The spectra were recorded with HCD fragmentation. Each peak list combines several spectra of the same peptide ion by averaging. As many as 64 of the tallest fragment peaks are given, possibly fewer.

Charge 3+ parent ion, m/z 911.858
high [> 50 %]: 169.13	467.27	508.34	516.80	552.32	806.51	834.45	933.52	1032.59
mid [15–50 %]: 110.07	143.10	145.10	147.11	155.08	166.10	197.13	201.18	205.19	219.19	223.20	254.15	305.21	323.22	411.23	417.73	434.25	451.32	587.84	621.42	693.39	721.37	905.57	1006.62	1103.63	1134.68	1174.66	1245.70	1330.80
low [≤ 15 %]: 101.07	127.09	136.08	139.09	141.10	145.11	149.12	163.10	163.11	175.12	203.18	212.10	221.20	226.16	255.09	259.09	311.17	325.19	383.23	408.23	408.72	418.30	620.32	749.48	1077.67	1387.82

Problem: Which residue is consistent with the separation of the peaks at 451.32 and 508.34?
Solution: The gap equals 57.02 and corresponds to glycine (G), which has a residue mass of 57.02.

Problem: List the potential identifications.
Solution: (itraq8)-EGETLVVAAATGPVGATVGQIGK(itraq8)
Conf.: confident

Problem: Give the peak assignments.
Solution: b_6 (933.52) | y_2 (508.34) | y_5 (806.51) | b_5 (834.45) | b_7 (1032.59) | internal PV-CO (169.13) | y_1 (451.32) | b_8 (1103.63) | y_3 (621.42) | b_9 (1174.66) | b_4 (721.37) | y_6 (905.57) | internal GP (155.08) | y_9 (1134.68) | internal GPV (254.15) | b_10 (1245.70) | y_11 (1330.80) | y_7 (1006.62) | intact tag (305.21) | internal PV (197.13) | b_1 (434.25) | b_3 (620.32) | y_8 (1077.67) | y_12 (1387.82) | imm(Q) (101.07) | internal GP-CO (127.09) | internal PVGA (325.19) | internal GPVG (311.17) | y_4 (749.48)

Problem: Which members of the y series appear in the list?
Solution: y1, y2, y3, y4, y5, y6, y7, y8, y9, y11 and y12.

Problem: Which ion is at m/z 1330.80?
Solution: Assignment for m/z 1330.80: y_11, i.e. the last 11 residues (PVGATVGQIGK), charge 1+.

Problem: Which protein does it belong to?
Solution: NADPH-dependent curcumin reductase (curA, P76113), residues 149 to 171.

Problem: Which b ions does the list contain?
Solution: b1, b3, b4, b5, b6, b7, b8, b9 and b10.